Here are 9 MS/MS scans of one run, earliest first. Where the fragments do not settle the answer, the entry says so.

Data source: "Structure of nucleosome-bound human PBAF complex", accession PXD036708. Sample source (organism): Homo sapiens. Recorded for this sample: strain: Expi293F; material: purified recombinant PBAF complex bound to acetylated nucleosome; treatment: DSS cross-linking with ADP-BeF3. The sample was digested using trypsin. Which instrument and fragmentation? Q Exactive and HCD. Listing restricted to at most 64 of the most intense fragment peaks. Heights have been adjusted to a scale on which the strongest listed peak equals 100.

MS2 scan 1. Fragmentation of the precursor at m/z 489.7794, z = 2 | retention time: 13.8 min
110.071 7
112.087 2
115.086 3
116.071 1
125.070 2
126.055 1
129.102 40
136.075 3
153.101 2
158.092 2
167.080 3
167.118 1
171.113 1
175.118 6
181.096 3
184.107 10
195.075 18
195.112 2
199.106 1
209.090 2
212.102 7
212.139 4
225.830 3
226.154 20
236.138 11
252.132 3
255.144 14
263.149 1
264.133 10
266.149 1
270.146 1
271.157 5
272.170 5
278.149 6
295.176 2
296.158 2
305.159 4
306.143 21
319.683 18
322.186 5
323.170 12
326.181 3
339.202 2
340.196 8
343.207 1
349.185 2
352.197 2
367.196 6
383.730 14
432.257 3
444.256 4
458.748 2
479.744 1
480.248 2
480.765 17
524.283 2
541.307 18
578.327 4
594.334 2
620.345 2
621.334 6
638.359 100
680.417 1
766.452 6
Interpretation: NPKPPTAPR as its M+1 isotope (0.99)
Modifications: none | Explained intensity: 71%
Ion assignments: 112.087 [immonium R-NH3]; 158.092 [y1-NH3]; 167.118 [internal PP-CO]; 171.113 [internal PT-CO]; 175.118 [y1]; 181.096 [internal PT-H2O]; 184.107 [a2]; 195.075 [b2-NH3]; 195.112 [internal PP]; 199.106 [internal PT]; 212.102 [b2]; 226.154 [internal PK]; 252.132 [internal PTA-H2O]; 255.144 [y2-NH3]; 270.146 [internal PTA]; 271.157 [y5^2+]; 272.170 [y2]; 278.149 [internal PPT-H2O]; 296.158 [internal PPT]; 319.683 [y6^2+]; 322.186 [b3-H2O]; 323.170 [b3-NH3]; 326.181 [y3-NH3]; 340.196 [b3]; 343.207 [y3]; 367.196 [internal PPTA]; 383.730 [y7^2+]; 432.257 [y8^2+]; 444.256 [y4]; 480.765 [precursor-NH3^2+]; 524.283 [y5-NH3]; 541.307 [y5]; 620.345 [y6-H2O]; 621.334 [y6-NH3]; 638.359 [y6]; 766.452 [y7]

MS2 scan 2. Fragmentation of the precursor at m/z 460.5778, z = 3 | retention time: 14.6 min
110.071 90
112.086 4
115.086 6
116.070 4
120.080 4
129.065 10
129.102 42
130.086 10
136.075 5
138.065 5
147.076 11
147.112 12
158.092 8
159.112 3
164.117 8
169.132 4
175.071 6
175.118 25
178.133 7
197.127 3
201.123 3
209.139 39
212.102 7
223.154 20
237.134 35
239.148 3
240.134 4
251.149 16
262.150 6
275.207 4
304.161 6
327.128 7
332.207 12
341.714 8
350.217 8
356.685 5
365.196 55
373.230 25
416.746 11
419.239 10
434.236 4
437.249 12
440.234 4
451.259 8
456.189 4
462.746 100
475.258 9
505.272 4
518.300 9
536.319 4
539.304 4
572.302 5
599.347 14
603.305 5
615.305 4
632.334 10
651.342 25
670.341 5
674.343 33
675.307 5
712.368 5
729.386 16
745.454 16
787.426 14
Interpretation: HVISVDPNDQKK (0.99)
Modifications: none | Error: -6.4 ppm | Explained intensity: 48% | Cleavage: one end was not made by the enzyme
Ion assignments: 110.071 [immonium H]; 129.102 [y1-H2O]; 130.086 [y1-NH3]; 147.112 [y1]; 201.123 [internal IS]; 209.139 [a2]; 212.102 [internal PN]; 237.134 [b2]; 275.207 [y2]; 327.128 [internal DPN]; 332.207 [b3-H2O]; 350.217 [b3]; 356.685 [y6-NH3^2+]; 365.196 [y6^2+]; 419.239 [b4-H2O]; 437.249 [b4]; 536.319 [b5]; 572.302 [y10^2+]; 615.305 [y5-NH3]; 632.334 [y5]; 651.342 [b6]; 729.386 [y6]

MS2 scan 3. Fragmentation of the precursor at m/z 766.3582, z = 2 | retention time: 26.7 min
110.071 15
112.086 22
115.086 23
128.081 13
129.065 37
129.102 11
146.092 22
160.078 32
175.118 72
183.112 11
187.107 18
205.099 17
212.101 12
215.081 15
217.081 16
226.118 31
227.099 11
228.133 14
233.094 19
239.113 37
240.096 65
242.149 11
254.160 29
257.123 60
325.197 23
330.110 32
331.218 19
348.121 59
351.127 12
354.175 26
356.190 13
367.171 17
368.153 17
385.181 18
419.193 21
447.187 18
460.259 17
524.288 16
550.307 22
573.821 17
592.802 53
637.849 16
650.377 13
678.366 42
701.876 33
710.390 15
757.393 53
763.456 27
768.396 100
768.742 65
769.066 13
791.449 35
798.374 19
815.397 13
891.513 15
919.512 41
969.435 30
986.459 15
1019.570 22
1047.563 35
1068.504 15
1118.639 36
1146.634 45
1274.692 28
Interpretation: MTDVVGNPEEERR (0.99)
Modifications: none | Error: -5.1 ppm | Explained intensity: 26% | Cleavage: one end was not made by the enzyme
Ion assignments: 112.086 [immonium R-NH3]; 175.118 [y1]; 205.099 [a2]; 215.081 [b2-H2O]; 233.094 [b2]; 330.110 [b3-H2O]; 331.218 [y2]; 348.121 [b3]; 419.193 [a4]; 447.187 [b4]; 460.259 [y3]; 592.802 [y10^2+]; 798.374 [y6-NH3]; 815.397 [y6]; 969.435 [y8-NH3]; 986.459 [y8]; 1068.504 [y9-NH3]

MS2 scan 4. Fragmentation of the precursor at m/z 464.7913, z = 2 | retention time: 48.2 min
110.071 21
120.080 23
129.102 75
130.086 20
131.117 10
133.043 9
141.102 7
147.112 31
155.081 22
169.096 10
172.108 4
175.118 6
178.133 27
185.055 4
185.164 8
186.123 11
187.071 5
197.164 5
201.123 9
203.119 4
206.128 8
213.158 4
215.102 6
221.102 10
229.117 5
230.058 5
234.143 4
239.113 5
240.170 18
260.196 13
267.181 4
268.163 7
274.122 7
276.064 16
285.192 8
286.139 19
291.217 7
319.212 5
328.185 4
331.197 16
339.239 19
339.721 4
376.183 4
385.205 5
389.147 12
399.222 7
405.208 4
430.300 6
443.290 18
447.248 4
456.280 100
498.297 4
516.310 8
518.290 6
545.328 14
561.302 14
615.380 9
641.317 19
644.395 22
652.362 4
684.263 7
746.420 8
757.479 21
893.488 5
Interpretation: (carb)-KIVDAVIK (0.90)
Modifications: carbamylation on the N-terminus | Error: -7.8 ppm | Explained intensity: 45%
Ion assignments: 129.102 [y1-H2O]; 130.086 [y1-NH3]; 147.112 [y1]; 172.108 [b1]; 260.196 [y2]; 267.181 [b2-H2O]; 268.163 [b2-NH3]; 285.192 [b2]; 286.139 [internal VDA]; 328.185 [internal IVD]; 385.205 [internal VDAV]; 399.222 [internal IVDA]; 430.300 [y4]; 456.280 [precursor-NH3^2+]; 545.328 [y5]; 644.395 [y6]; 652.362 [b6-NH3]; 757.479 [y7]

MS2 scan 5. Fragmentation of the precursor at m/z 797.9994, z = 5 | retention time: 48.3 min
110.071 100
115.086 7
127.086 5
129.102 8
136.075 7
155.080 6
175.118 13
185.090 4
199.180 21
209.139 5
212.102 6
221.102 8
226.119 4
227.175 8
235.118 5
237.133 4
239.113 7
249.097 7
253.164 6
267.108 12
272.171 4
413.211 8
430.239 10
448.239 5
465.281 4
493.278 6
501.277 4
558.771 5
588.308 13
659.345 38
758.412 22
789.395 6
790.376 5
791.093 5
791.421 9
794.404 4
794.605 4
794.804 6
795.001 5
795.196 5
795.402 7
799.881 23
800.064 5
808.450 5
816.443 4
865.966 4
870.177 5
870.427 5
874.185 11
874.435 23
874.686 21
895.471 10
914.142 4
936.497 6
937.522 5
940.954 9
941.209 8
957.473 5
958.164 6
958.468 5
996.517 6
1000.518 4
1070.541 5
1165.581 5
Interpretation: LIEHPSSSHQMLSEIRPQAIEQVQTQTHVASAPASR and a sodium ion in place of a proton (+21.982 Da), position not fixed by the fragments (0.40)
Ion assignments: 110.071 [immonium H]; 175.118 [y1]; 185.090 [internal PS]; 199.180 [a2]; 209.139 [internal HV-CO]; 221.102 [internal TH-H2O]; 226.119 [internal PQ]; 227.175 [b2]; 235.118 [internal HP]; 237.133 [internal HV]; 239.113 [internal TH]; 249.097 [internal EH-H2O]; 267.108 [internal EH]; 413.211 [y4-NH3]; 430.239 [y4]; 448.239 [y9^2+]; 465.281 [a4]; 493.278 [b4]; 501.277 [y5]; 558.771 [b10^2+]; 588.308 [y6]; 659.345 [y7]; 758.412 [y8]; 794.404 [precursor-H2O^5+]; 794.605 [precursor-H2O^5+ iso1]; 794.804 [precursor-H2O^5+ iso2]; 795.001 [precursor-H2O^5+ iso3]; 895.471 [y9]; 996.517 [y10]

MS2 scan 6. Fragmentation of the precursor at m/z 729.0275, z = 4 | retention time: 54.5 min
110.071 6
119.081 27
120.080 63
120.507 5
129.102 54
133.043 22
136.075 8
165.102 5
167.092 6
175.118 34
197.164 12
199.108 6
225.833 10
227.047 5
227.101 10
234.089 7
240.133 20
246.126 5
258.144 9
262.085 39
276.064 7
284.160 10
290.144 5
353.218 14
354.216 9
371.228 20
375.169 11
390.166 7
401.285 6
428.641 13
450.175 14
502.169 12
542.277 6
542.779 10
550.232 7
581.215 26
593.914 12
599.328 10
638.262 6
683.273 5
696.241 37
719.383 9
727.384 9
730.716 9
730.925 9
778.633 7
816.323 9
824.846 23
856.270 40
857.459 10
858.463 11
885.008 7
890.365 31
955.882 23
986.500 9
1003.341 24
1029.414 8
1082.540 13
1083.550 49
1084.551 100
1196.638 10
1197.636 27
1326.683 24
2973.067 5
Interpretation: TC(cam)IIC(cam)GQPHH(cam)EEEMMFC(cam)DMC(cam)DR (0.25); or TC(cam)IIC(cam)GQPH(cam)HEEEMMFC(cam)DMC(cam)DR (0.20); or TC(cam)IIC(cam)GQPHHE(cam)EEMMFC(cam)DMC(cam)DR (0.10); or TC(cam)IIC(cam)GQPHHEE(cam)EMMFC(cam)DMC(cam)DR (0.10)
Ion assignments (top candidate): 110.071 [immonium H]; 120.080 [immonium F]; 133.043 [immonium C(cam)]; 175.118 [y1]; 234.089 [a2]; 262.085 [b2]; 276.064 [internal C(cam)D]; 290.144 [y2]; 375.169 [b3]; 428.641 [y6^2+]; 450.175 [y3]; 502.169 [y7^2+]; 550.232 [b13^3+]; 581.215 [y4]; 593.914 [b14^3+]; 696.241 [y5]; 816.323 [internal PHH(cam)EEE]; 824.846 [b13^2+]; 856.270 [y6]; 890.365 [b14^2+]; 955.882 [b15^2+]; 1003.341 [y7]; 1029.414 [b16^2+]

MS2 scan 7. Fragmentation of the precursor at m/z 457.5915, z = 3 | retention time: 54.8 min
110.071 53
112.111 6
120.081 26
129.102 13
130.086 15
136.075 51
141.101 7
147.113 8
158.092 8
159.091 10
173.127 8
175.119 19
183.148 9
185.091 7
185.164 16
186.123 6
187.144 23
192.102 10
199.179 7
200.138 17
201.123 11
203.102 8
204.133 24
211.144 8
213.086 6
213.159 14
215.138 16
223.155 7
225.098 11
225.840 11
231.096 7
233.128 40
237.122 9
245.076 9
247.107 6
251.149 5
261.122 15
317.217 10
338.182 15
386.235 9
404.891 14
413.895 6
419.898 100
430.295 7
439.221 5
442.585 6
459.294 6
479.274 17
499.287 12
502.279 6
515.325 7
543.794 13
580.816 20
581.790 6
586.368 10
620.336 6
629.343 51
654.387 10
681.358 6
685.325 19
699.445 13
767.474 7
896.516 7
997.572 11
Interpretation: IPYTELSH(cam)IIK (0.20); or IPYTELSHIIK(cam) (0.20)
Ion assignments (top candidate): 110.071 [immonium H]; 129.102 [y1-H2O]; 130.086 [y1-NH3]; 136.075 [immonium Y]; 147.113 [y1]; 183.148 [a2]; 187.144 [y3^2+]; 211.144 [b2]; 419.898 [y10^3+]; 499.287 [y8^2+]; 580.816 [y9^2+]; 620.336 [y10-H2O^2+]; 629.343 [y10^2+]; 654.387 [y5]; 767.474 [y6]; 896.516 [y7]; 997.572 [y8]

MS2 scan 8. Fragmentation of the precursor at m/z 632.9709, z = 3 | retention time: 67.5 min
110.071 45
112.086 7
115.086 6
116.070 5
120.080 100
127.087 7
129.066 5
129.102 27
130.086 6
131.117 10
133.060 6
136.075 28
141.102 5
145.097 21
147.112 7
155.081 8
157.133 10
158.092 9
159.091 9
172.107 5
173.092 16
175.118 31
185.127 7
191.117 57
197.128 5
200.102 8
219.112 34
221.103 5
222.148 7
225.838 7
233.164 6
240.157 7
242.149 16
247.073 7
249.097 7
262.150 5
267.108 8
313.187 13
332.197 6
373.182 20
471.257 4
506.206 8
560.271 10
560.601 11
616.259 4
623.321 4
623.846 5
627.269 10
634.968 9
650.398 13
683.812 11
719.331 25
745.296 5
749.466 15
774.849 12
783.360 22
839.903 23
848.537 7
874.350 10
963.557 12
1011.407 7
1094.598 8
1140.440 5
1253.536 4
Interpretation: AFLQAILEHEEQDE(-h2o)SR (0.55); or AFLQAILEHEEQD(-h2o)ESR (0.20); or AFLQAILEHEEQDES(-h2o)R (0.10)
Ion assignments (top candidate): 110.071 [immonium H]; 112.086 [immonium R-NH3]; 120.080 [immonium F]; 157.133 [internal AI-CO]; 158.092 [y1-NH3]; 172.107 [internal QA-CO]; 175.118 [y1]; 185.127 [internal AI]; 191.117 [a2]; 200.102 [internal QA]; 219.112 [b2]; 242.149 [internal LQ]; 249.097 [internal EH-H2O]; 262.150 [y2]; 267.108 [internal EH]; 313.187 [internal LQA]; 332.197 [b3]; 373.182 [y3]; 506.206 [y8^2+]; 560.271 [y14^3+]; 560.601 [y14^3+ iso1]; 616.259 [y5]; 627.269 [y10^2+]; 683.812 [y11^2+]; 719.331 [y12^2+]; 774.849 [y13-NH3^2+]; 783.360 [y13^2+]; 839.903 [y14^2+]; 874.350 [y7]; 1011.407 [y8]; 1140.440 [y9]; 1253.536 [y10]

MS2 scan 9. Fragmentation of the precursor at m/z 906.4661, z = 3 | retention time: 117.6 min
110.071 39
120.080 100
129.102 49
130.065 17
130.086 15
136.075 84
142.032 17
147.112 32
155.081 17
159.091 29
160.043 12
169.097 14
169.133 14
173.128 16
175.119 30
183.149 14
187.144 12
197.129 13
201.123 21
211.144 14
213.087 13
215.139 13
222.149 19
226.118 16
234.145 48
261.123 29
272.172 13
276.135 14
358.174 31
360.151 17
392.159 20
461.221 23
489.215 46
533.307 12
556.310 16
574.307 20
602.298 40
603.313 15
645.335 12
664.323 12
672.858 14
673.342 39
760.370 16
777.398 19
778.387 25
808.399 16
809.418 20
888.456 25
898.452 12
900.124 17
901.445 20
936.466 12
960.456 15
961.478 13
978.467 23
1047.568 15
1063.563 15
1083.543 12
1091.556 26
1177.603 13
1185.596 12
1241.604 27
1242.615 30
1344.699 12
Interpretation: RFSSWIGGSILASLGTFQQM(ox)WISK as its M+1 isotope (0.99)
Modifications: oxidation on M20 | Explained intensity: 45%
Ion assignments: 120.080 [immonium F]; 129.102 [y1-H2O]; 130.086 [y1-NH3]; 147.112 [y1]; 159.091 [immonium W]; 234.145 [y2]; 461.221 [b4-NH3]; 533.307 [y4]; 664.323 [b5]; 672.858 [b13-H2O^2+]; 673.342 [b13-NH3^2+]; 760.370 [b6-NH3]; 777.398 [b6]; 808.399 [y6]; 900.124 [precursor-H2O^3+]; 936.466 [y7]; 960.456 [b9-H2O]; 961.478 [y18-H2O^2+]; 978.467 [b9]; 1063.563 [a10]; 1083.543 [y8]; 1091.556 [b10]; 1177.603 [y10-CH4SO]; 1185.596 [b21^2+]; 1241.604 [y10]; 1242.615 [y10 iso1]; 1344.699 [b13-H2O]